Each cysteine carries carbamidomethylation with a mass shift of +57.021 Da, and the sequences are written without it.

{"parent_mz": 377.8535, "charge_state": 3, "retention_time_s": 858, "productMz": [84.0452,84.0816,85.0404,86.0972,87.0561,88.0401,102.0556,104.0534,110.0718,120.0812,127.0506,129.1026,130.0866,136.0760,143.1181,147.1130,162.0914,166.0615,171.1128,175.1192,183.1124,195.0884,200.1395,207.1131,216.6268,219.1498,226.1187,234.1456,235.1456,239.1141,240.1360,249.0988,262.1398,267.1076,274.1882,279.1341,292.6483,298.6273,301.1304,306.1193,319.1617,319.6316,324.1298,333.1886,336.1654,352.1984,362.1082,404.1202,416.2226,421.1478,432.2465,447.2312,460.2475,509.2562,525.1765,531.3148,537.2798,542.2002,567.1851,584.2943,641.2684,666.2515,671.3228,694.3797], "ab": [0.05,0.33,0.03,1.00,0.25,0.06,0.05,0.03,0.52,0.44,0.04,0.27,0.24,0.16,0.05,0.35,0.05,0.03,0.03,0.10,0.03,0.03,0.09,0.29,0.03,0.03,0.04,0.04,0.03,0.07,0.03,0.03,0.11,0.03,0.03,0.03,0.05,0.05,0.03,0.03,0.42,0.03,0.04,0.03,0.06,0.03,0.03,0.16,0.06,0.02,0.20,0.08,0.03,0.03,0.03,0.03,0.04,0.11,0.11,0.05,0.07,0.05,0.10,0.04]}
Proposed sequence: NGEHYVIGDK (0.99)
Chemical formula: C49H74N14O17; Precursor error: +2.7 ppm; Bond coverage: 8 of 9; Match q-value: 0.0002
Matched peaks: {"147.1130": "y1", "262.1398": "y2", "319.1617": "y3", "432.2465": "y4", "216.6268": "y4++", "531.3148": "y5", "694.3797": "y6", "416.2226": "y7++", "509.2562": "y9++", "129.1026": "y1-H2O", "130.0866": "y1-NH3", "421.1478": "b4-NH3", "87.0561": "a1", "143.1181": "int IG-CO", "171.1128": "int IG", "239.1141": "int EH-CO", "249.0988": "int EH-H2O", "267.1076": "int EH", "301.1304": "int HY", "306.1193": "int GEH-H2O", "324.1298": "int GEH", "84.0452": "imm E-H2O", "84.0816": "imm K-NH3", "86.0972": "imm L/I", "88.0401": "imm D", "102.0556": "imm E", "110.0718": "imm H", "136.0760": "imm Y"}

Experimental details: The runs appear to be proteomic (1 µg total) injections of what may be sand samples, possibly extracted with acetic acid. They fall into two groups (e1 and e2) with three runs each. Proteolysis: trypsin. Fragmentation technique: HCD.